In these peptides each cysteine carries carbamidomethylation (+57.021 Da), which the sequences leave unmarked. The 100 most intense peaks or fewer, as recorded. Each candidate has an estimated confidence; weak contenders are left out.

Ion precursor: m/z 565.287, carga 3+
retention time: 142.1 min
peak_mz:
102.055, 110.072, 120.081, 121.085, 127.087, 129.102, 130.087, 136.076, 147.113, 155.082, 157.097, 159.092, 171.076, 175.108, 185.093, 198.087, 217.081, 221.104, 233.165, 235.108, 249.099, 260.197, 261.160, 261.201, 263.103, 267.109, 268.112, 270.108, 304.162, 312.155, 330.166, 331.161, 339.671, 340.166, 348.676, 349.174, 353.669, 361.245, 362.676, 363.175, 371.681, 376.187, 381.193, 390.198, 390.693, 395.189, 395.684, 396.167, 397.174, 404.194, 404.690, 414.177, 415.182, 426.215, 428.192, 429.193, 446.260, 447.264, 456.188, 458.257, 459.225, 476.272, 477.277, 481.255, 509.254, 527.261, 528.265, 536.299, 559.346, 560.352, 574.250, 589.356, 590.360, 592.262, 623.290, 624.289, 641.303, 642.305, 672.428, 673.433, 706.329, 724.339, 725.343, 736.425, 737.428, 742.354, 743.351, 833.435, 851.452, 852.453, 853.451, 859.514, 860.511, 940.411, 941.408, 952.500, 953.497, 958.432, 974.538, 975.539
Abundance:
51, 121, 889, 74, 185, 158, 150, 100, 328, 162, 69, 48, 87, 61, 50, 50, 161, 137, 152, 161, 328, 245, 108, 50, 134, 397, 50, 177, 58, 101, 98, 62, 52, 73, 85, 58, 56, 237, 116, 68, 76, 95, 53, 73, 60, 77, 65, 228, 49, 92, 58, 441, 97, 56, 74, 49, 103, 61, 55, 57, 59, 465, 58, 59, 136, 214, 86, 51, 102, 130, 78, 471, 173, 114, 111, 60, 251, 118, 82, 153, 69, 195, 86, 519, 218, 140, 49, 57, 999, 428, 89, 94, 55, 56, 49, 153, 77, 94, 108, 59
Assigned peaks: 147.113 -> y1 +K | 260.197 -> y2 +I | 361.245 -> y3 +T | 476.272 -> y4 +D | 589.356 -> y5 +L | 736.425 -> y6 +F | 851.452 -> y7 +D | 952.500 -> y8 +T | 267.109 -> b2 +EH | 414.177 -> b3 +F | 527.261 -> b4 +L | 641.303 -> b5 +N | 742.354 -> b6 +T | 371.681 -> b6(2+) | 958.432 -> b8 +TD | 129.102 -> y1-H2O | 130.087 -> y1-NH3 | 458.257 -> y4-H2O | 833.435 -> y7-H2O | 249.099 -> b2-H2O | 396.167 -> b3-H2O | 509.254 -> b4-H2O | 623.290 -> b5-H2O | 724.339 -> b6-H2O | 362.676 -> b6-H2O(2+) | 940.411 -> b8-H2O | 102.055 -> a1 | 217.081 -> int. TD | 233.165 -> int. FL-CO | 235.108 -> int. DF-CO | 261.160 -> int. FL | 263.103 -> int. DF | 312.155 -> int. LDT-H2O | 330.166 -> int. LDT | 376.187 -> int. DFL | 110.072 -> H immonium | 120.081 -> F immonium | 121.085 -> F immonium M+1 | 261.201 -> y2 M+1 | 268.112 -> b2 M+1 | 363.175 -> b6-H2O(2+) M+1 | 397.174 -> b3-H2O M+1 | 415.182 -> b3 M+1 | 477.277 -> y4 M+1 | 528.265 -> b4 M+1 | 590.360 -> y5 M+1 | 624.289 -> b5-H2O M+1 | 642.305 -> b5 M+1 | 725.343 -> b6-H2O M+1 | 737.428 -> y6 M+1 | 743.351 -> b6 M+1 | 852.453 -> y7 M+1 | 853.451 -> y7 M+2 | 941.408 -> b8-H2O M+1 | 953.497 -> y8 M+1
Proposed peptide: EHFLNTTDFLDTIK
Conf.: 99%
Chemical formula: C77H116N18O25
Calculated mass: 1692.8359 Da
Explained intensity: 74%
Species: Homo sapiens
Stretches of unproven order: E1-H2

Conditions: The analysed material came from Homo sapiens. Sample details: material: cell line. The method of fragmentation was HCD.